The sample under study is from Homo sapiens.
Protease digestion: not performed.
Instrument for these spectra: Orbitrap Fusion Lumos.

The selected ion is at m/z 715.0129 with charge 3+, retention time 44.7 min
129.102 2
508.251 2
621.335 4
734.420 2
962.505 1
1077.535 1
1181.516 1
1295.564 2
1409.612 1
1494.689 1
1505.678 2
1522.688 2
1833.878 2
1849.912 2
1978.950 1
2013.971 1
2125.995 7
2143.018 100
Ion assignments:
* 508.251 = y4
* 621.335 = y5
* 734.420 = y6
* 962.505 = y8
* 1077.535 = y9
* 1181.516 = b10
* 1295.564 = b11
* 1409.612 = b12
* 1522.688 = b13
* 1833.878 = y16-NH3
* 1505.678 = b13-NH3
* 1978.950 = b17-NH3
* 1494.689 = a13
* 2143.018 = precursor
Peptide call: YEGERAMTKDNNLLGRFE
Chance of being right: 0.90
Calculated mass: 2142.0164 Da
Error: +0.2 ppm
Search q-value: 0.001
Observed mass: 2142.017 Da
Order taken from the database: Y1-K9, G15-E18